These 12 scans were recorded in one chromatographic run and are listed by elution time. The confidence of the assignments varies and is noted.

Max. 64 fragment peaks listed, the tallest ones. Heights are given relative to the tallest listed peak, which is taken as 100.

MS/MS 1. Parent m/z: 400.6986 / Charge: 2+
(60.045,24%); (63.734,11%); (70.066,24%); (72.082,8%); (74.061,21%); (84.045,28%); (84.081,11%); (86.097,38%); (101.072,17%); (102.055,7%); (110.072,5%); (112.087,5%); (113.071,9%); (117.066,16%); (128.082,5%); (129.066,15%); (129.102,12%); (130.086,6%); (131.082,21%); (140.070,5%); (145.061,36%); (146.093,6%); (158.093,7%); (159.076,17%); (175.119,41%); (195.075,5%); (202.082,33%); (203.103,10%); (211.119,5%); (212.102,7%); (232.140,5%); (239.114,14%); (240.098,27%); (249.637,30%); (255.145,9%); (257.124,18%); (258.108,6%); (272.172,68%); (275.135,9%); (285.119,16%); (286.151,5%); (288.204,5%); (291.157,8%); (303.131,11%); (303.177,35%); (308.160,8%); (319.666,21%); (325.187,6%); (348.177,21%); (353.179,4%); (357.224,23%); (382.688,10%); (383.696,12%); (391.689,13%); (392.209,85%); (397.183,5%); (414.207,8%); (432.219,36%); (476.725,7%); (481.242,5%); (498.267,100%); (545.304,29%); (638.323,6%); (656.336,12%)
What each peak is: 60.045 -> a(1), 70.066 -> imm P, 74.061 -> imm T, 84.045 -> imm E-18, 102.055 -> imm E, 112.087 -> imm R-17, 117.066 -> a(2), 131.082 -> internal-GT-28, 145.061 -> b(2), 158.093 -> y(1)-17, 159.076 -> internal-GT, 175.119 -> y(1), 202.082 -> b(3), 249.637 -> y(4)^2, 255.145 -> y(2)-17, 272.172 -> y(2), 275.135 -> a(4), 285.119 -> b(4)-18, 291.157 -> y(5)-18^2, 303.131 -> b(4), 319.666 -> y(6)-18^2, 348.177 -> y(7)-18^2, 391.689 -> parent-18^2, 481.242 -> y(4)-17, 498.267 -> y(4), 638.323 -> y(6)-18, 656.336 -> y(6)
Likeliest peptide: SGGTPEPR, probability 99%
Mods: none | Calculated mass: 799.3824 Da | Cleavages seen: 5 of 7

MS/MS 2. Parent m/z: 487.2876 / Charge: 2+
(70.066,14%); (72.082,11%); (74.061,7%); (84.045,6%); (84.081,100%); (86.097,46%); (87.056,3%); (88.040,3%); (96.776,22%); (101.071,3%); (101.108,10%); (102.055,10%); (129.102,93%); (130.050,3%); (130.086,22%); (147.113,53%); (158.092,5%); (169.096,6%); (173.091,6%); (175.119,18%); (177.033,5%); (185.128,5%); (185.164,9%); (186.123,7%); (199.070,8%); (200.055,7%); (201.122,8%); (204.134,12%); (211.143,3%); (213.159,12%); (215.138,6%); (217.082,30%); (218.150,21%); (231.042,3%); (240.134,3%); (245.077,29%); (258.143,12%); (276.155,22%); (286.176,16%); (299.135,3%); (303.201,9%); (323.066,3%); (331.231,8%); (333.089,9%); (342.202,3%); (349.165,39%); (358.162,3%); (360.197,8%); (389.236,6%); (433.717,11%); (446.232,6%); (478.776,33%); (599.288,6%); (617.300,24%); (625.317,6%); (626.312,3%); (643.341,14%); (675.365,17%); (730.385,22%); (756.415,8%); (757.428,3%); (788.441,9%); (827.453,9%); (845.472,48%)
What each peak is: 84.045 -> imm E-18, 84.081 -> imm K-17, 86.097 -> imm L/I, 101.071 -> imm Q, 101.108 -> a(1), 102.055 -> imm E, 129.102 -> y(1)-18, 130.086 -> y(1)-17, 147.113 -> y(1), 169.096 -> b(2)-17, 186.123 -> b(2), 201.122 -> y(2)-17, 218.150 -> y(2), 240.134 -> internal-GLS-18, 258.143 -> internal-GLS, 331.231 -> y(3), 478.776 -> parent-17^2, 626.312 -> b(6)-17, 643.341 -> b(6), 675.365 -> y(6), 756.415 -> b(7), 757.428 -> b(7) M+1, 788.441 -> y(7), 827.453 -> b(8), 845.472 -> y(8)
Likeliest peptide: KGLSQEIAK, probability 99%
Mods: none | Calculated mass: 972.5604 Da | Cleavages seen: 6 of 8

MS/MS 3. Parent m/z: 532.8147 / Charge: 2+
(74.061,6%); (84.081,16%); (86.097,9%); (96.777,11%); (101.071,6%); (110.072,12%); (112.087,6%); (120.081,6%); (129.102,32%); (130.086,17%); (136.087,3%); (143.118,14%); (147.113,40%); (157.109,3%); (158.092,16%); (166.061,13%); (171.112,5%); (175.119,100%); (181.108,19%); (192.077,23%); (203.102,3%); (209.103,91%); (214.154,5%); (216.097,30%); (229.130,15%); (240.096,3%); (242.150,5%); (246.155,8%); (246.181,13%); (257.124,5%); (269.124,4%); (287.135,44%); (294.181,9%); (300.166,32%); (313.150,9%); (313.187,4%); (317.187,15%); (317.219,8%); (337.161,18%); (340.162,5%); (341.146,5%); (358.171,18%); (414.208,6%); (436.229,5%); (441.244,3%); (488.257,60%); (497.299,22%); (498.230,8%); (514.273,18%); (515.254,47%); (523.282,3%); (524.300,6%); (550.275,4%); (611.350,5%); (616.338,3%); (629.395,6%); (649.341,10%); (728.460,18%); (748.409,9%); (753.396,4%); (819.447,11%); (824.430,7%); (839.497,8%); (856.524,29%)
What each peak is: 84.081 -> imm K-17, 101.071 -> imm Q, 110.072 -> imm H, 129.102 -> y(1)-18, 130.086 -> y(1)-17, 147.113 -> y(1), 181.108 -> a(2), 209.103 -> b(2), 246.181 -> y(2), 313.187 -> internal-VNV, 317.219 -> y(3), 337.161 -> b(3), 436.229 -> b(4), 441.244 -> internal-QVNV, 497.299 -> y(9)^2, 524.300 -> parent-17^2, 550.275 -> b(5), 629.395 -> y(6), 649.341 -> b(6), 728.460 -> y(7), 748.409 -> b(7), 819.447 -> b(8), 839.497 -> y(8)-17, 856.524 -> y(8)
Likeliest peptide: AHQVNVVAVK, probability 99%
Mods: none | Calculated mass: 1063.6138 Da | Cleavages seen: 9 of 9

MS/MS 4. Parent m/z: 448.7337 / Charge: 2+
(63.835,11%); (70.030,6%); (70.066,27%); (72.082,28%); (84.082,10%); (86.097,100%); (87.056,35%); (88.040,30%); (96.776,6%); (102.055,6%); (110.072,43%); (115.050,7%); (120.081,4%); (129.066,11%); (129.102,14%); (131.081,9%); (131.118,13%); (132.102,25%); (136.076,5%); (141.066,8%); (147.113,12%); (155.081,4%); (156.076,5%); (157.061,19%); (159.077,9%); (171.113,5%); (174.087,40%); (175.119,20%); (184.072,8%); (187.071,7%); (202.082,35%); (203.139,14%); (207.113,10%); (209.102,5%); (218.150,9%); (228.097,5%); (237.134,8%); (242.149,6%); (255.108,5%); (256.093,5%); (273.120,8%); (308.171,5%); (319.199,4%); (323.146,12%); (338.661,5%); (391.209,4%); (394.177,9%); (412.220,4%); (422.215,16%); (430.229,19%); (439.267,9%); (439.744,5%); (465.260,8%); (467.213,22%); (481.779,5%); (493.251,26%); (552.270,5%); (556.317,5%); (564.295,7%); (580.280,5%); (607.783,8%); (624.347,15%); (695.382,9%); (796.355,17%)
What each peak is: 84.082 -> imm K-17, 87.056 -> a(1), 129.102 -> y(1)-18, 136.076 -> imm Y, 147.113 -> y(1), 174.087 -> a(2), 184.072 -> b(2)-18, 202.082 -> b(2), 255.108 -> b(3)-18, 256.093 -> b(3)-17, 273.120 -> b(3), 624.347 -> y(4), 695.382 -> y(5)
Likeliest peptide: NSAYKWK, probability 99%
Mods: none | Calculated mass: 895.4552 Da | Cleavages seen: 3 of 6

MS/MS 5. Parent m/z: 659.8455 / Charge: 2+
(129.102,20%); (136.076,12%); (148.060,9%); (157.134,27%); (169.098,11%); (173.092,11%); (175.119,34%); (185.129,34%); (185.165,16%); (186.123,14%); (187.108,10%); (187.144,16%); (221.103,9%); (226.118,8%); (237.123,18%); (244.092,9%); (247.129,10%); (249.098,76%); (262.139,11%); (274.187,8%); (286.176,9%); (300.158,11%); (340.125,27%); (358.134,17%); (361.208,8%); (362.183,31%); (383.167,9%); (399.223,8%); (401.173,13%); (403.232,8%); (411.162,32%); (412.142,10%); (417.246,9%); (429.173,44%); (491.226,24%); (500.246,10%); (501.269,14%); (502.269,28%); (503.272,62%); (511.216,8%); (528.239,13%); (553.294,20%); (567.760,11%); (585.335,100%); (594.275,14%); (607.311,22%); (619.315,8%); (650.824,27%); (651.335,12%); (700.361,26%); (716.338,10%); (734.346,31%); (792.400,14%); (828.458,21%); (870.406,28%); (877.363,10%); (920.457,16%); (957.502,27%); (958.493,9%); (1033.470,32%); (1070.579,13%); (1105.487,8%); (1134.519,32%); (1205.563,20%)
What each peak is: 175.119 -> y(1), 221.103 -> a(2), 249.098 -> b(2), 362.183 -> b(3), 417.246 -> y(3), 491.226 -> b(4), 585.335 -> y(5), 619.315 -> b(5), 651.335 -> parent-17^2, 700.361 -> y(6), 716.338 -> b(6)-18, 734.346 -> b(6), 828.458 -> y(7), 957.502 -> y(8), 958.493 -> y(8) M+1, 1070.579 -> y(9)
Likeliest peptide: [Gln->pyro-Glu]-QHIEKDPALER, probability 90%
Mods: cyclisation to pyroglutamate on the N-terminus | Calculated mass: 1317.6677 Da | Cleavages seen: 7 of 10

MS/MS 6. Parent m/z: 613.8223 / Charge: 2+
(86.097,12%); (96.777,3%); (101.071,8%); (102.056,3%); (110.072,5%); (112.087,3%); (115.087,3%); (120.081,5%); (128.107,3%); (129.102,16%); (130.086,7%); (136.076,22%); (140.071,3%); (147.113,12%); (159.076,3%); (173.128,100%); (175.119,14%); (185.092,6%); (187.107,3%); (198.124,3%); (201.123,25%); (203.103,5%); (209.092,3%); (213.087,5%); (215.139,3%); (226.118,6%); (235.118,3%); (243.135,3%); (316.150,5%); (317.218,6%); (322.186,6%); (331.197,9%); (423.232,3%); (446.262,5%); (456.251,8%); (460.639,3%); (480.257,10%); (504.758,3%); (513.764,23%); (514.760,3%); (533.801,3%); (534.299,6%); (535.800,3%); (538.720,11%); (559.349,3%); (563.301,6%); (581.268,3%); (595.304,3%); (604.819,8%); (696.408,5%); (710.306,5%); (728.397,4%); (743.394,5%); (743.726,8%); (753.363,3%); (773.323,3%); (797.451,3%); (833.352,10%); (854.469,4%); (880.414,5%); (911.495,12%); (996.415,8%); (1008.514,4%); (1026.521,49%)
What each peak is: 86.097 -> imm L/I, 102.056 -> imm E, 110.072 -> imm H, 129.102 -> y(1)-18, 130.086 -> y(1)-17, 147.113 -> y(1), 159.076 -> internal-GT, 173.128 -> a(2), 201.123 -> b(2), 215.139 -> internal-IE-28, 243.135 -> internal-IE, 316.150 -> b(3), 317.218 -> y(3), 446.262 -> y(4), 456.251 -> y(9)^2, 504.758 -> y(10)-18^2, 513.764 -> y(10)^2, 559.349 -> y(5), 563.301 -> y(11)^2, 604.819 -> parent-18^2, 696.408 -> y(6), 797.451 -> y(7), 854.469 -> y(8), 911.495 -> y(9), 1008.514 -> y(10)-18, 1026.521 -> y(10)
Likeliest peptide: TVDGGTHIEGLK, probability 99%
Mods: none | Calculated mass: 1225.6303 Da | Cleavages seen: 10 of 11

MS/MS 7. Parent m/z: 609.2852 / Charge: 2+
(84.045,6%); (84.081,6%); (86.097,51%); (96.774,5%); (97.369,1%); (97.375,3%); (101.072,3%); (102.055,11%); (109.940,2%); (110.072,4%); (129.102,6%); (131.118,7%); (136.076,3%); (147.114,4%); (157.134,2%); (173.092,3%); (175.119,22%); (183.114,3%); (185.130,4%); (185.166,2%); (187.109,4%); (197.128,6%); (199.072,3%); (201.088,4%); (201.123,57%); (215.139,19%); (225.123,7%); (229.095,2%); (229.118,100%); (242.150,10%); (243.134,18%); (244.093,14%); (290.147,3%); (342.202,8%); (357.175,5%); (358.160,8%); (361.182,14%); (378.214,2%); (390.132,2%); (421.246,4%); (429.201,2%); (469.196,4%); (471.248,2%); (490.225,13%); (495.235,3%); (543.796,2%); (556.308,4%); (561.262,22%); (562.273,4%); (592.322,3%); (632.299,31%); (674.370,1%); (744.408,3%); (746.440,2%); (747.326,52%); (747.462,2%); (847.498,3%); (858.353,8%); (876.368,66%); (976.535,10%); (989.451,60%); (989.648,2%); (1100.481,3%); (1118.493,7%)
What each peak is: 84.045 -> imm E-18, 86.097 -> imm L/I, 102.055 -> imm E, 173.092 -> internal-AE-28, 175.119 -> y(1), 201.088 -> internal-AE, 201.123 -> a(2), 215.139 -> internal-EI-28, 225.123 -> internal-EI-18, 229.118 -> b(2), 243.134 -> internal-EI, 290.147 -> y(2), 342.202 -> b(3), 358.160 -> internal-IED, 361.182 -> y(3), 429.201 -> internal-IEDA, 471.248 -> b(4), 490.225 -> y(4), 495.235 -> y(9)^2, 561.262 -> y(5), 562.273 -> y(5) M+1, 632.299 -> y(6), 747.326 -> y(7), 858.353 -> y(8)-18, 876.368 -> y(8), 989.451 -> y(9), 1100.481 -> y(10)-18, 1118.493 -> y(10)
Likeliest peptide: VEIEDAAEADR, probability 99%
Mods: none | Calculated mass: 1216.5572 Da | Cleavages seen: 10 of 10

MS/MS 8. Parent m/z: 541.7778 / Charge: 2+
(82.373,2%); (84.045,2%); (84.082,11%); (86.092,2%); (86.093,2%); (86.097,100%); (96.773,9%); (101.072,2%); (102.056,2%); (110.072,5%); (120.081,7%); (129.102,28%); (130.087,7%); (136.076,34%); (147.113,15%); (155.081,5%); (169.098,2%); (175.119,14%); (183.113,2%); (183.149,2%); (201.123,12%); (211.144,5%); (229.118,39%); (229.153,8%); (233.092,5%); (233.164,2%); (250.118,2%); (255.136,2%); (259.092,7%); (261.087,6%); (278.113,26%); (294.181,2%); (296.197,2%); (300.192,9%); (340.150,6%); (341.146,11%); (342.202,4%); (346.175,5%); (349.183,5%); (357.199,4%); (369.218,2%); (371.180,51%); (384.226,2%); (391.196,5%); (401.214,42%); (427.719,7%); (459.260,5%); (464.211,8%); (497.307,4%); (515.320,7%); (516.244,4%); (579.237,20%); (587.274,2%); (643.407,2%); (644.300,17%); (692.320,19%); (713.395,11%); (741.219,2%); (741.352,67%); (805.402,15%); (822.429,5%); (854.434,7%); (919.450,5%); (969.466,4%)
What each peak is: 84.045 -> imm E-18, 86.097 -> imm L/I, 102.056 -> imm E, 155.081 -> internal-PG, 175.119 -> y(1), 183.149 -> internal-LP-28, 201.123 -> a(2), 211.144 -> internal-LP, 229.118 -> b(2), 341.146 -> internal-PGAD, 342.202 -> b(3), 371.180 -> y(7)^2, 401.214 -> y(3), 427.719 -> y(8)^2, 516.244 -> y(4), 587.274 -> y(5), 644.300 -> y(6), 741.352 -> y(7), 854.434 -> y(8), 969.466 -> y(9)
Likeliest peptide: IDLPGADPER, probability 99%
Mods: none | Calculated mass: 1081.5404 Da | Cleavages seen: 8 of 9

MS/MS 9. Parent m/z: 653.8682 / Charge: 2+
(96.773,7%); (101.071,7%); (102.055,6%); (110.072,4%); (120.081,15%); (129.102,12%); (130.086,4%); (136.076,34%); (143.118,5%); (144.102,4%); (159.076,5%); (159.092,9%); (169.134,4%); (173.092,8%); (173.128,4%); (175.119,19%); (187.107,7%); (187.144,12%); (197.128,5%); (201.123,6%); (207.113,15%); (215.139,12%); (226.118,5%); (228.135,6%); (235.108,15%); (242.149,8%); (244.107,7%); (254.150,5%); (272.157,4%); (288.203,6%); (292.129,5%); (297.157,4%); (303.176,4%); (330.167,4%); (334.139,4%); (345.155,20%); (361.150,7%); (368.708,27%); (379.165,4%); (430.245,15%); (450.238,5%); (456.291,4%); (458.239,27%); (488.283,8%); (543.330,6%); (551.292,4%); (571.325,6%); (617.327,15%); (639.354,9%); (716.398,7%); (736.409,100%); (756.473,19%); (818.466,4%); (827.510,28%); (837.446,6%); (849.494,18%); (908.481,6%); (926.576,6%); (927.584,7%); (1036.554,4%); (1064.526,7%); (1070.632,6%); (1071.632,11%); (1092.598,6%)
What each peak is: 159.092 -> imm W, 175.119 -> y(1), 187.144 -> a(2), 197.128 -> b(2)-18, 215.139 -> b(2), 254.150 -> b(3)-18, 272.157 -> b(3), 345.155 -> internal-TGW, 368.708 -> y(8)^2, 430.245 -> a(4), 458.239 -> b(4), 543.330 -> a(5), 571.325 -> b(5), 639.354 -> y(7), 736.409 -> y(8), 849.494 -> y(9), 1092.598 -> y(11)
Likeliest peptide: ITGWLPPGGPGVR, probability 99%
Mods: none | Calculated mass: 1305.7194 Da | Cleavages seen: 6 of 12

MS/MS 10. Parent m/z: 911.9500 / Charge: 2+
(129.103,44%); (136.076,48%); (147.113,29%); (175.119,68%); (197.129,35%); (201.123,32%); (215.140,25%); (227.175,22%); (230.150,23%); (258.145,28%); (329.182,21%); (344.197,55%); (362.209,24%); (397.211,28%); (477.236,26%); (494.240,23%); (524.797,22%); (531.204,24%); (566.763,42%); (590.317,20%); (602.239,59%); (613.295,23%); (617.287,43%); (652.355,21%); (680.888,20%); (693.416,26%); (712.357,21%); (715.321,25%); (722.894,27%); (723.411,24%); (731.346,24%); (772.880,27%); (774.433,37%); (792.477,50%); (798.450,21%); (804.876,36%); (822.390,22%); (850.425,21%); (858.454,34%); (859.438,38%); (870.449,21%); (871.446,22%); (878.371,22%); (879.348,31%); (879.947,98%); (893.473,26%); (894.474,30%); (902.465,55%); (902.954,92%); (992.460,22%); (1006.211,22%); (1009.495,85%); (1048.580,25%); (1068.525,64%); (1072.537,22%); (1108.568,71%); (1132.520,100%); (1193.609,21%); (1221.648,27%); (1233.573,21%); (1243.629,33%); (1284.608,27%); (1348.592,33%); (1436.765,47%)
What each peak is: 175.119 -> y(1), 197.129 -> b(2)-18, 215.140 -> b(2), 344.197 -> b(3)-18, 362.209 -> b(3), 477.236 -> internal-TFLD, 494.240 -> y(4), 566.763 -> y(10)^2, 590.317 -> b(5), 617.287 -> y(11)^2, 712.357 -> y(6), 731.346 -> y(13)^2, 772.880 -> y(14)-64^2, 804.876 -> y(14)^2, 879.947 -> parent-64^2, 902.954 -> parent-18^2, 1068.525 -> y(10)-64, 1132.520 -> y(10), 1233.573 -> y(11), 1284.608 -> y(12)-64, 1348.592 -> y(12)
Likeliest peptide: ITFLDTPGHEAFTAM[Oxidation]R, probability 55%; alternatively LTFLDTPGHEAFTAM[Oxidation]R, probability 30%

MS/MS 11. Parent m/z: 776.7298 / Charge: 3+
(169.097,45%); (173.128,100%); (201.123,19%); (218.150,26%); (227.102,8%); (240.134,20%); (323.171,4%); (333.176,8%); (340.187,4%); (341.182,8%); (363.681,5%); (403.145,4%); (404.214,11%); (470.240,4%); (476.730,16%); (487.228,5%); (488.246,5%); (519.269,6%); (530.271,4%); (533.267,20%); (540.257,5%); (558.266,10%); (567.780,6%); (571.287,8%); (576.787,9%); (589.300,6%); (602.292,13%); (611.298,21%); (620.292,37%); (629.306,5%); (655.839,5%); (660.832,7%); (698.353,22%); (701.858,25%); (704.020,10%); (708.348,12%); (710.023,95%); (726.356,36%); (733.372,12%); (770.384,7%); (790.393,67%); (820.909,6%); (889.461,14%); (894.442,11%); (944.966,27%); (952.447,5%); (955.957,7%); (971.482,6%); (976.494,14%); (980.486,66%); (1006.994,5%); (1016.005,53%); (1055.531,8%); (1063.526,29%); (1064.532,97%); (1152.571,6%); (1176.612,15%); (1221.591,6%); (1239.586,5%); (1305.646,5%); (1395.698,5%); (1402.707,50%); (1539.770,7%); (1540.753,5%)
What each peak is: 169.097 -> internal-PA, 173.128 -> a(2), 201.123 -> b(2), 218.150 -> y(2), 227.102 -> internal-PE, 240.134 -> internal-PAA, 333.176 -> y(3), 340.187 -> internal-PEI, 341.182 -> internal-PAAT, 403.145 -> internal-SEAD, 404.214 -> y(4), 487.228 -> internal-TFTH, 488.246 -> internal-PAATF, 567.780 -> b(11)-18^2, 576.787 -> b(11)^2, 589.300 -> internal-PAATFT, 620.292 -> y(6), 701.858 -> y(14)^2, 710.023 -> y(21)^3, 733.372 -> y(7), 770.384 -> y(15)^2, 790.393 -> y(8), 820.909 -> y(16)^2, 889.461 -> y(9), 894.442 -> y(17)^2, 944.966 -> y(18)^2, 971.482 -> y(19)-18^2, 976.494 -> y(10), 980.486 -> y(19)^2, 1006.994 -> y(20)-18^2, 1016.005 -> y(20)^2, 1055.531 -> y(21)-18^2, 1063.526 -> y(11), 1064.532 -> y(21)^2, 1152.571 -> b(11), 1176.612 -> y(12), 1305.646 -> y(13), 1402.707 -> y(14), 1539.770 -> y(15), 1540.753 -> y(15) M+1
Likeliest peptide: SIPAATFTHPEISSVGLSEADAK, probability 99%
Mods: none | Calculated mass: 2327.1645 Da | Cleavages seen: 19 of 22

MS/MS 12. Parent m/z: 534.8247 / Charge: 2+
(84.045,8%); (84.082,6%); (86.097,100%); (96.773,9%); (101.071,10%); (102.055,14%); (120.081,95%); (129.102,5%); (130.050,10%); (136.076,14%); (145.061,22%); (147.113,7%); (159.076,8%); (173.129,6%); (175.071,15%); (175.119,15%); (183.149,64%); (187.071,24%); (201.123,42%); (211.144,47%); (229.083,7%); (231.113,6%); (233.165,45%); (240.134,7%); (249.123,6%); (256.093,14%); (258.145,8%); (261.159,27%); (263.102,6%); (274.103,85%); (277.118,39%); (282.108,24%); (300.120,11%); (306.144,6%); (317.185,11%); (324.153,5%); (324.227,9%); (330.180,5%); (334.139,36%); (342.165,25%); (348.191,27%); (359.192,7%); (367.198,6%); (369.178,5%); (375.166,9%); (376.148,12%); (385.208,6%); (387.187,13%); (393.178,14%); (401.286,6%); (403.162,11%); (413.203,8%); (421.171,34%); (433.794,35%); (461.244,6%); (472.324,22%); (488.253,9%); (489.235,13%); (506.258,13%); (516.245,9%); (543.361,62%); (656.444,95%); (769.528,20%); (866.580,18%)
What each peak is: 86.097 -> imm L/I, 175.071 -> a(2), 175.119 -> y(1), 282.108 -> b(3)-18, 300.120 -> b(3), 324.227 -> internal-PII, 385.208 -> a(4), 401.286 -> y(3), 413.203 -> b(4), 433.794 -> y(8)^2, 472.324 -> y(4), 543.361 -> y(5), 656.444 -> y(6), 769.528 -> y(7), 866.580 -> y(8)
Likeliest peptide: DSPIIAALIR, probability 99%
Mods: none | Calculated mass: 1067.6339 Da | Cleavages seen: 7 of 9

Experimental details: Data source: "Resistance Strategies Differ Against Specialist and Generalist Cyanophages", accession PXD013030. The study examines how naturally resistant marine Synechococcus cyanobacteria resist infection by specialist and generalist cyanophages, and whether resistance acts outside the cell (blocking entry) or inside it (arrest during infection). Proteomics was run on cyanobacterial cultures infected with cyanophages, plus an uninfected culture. The protein sample was treated with trypsin for digestion. The mass spectrometer used was Q Exactive, with HCD as the fragmentation method.